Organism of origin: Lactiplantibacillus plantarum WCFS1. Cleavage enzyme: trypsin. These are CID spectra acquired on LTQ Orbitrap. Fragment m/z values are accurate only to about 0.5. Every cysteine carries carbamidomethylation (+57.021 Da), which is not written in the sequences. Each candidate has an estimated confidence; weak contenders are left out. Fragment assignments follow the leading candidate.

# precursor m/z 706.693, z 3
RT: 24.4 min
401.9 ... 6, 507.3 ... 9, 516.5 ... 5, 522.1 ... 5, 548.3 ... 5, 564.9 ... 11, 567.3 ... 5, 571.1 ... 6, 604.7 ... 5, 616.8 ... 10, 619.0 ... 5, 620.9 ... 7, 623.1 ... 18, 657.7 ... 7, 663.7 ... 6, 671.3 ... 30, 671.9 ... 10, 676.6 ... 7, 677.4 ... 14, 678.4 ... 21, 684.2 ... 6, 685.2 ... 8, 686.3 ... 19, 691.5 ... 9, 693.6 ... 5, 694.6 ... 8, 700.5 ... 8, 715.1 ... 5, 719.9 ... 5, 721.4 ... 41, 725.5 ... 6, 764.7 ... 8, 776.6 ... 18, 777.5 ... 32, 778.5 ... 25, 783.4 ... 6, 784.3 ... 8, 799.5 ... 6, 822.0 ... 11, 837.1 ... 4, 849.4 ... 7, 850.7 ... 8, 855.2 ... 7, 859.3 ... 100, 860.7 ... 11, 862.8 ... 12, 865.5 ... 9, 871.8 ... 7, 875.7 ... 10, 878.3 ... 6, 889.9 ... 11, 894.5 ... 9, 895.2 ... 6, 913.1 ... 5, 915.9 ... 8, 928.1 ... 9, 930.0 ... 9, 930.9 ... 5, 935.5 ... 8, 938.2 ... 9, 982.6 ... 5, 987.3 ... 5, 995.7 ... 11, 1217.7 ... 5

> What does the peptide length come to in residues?
Length: 21 residues.

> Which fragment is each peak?
y16++ 859.3 | b14++ or y14++ 721.4 | b8 or y15++ 777.5 | y13++ 671.3 | b7 678.4 | y8 776.6 | y7 677.4 | y9 875.7 | y17++ 894.5 | y18++ 930.0 | y12++ 620.9 | y5-NH3 516.5 | b17++ 837.1

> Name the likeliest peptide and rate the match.
#1 SGDAAYIVTNNHVVSGSSAIR 99%

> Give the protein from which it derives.
Serine protease HtrA (htrA, F9US66), residues 131 to 151.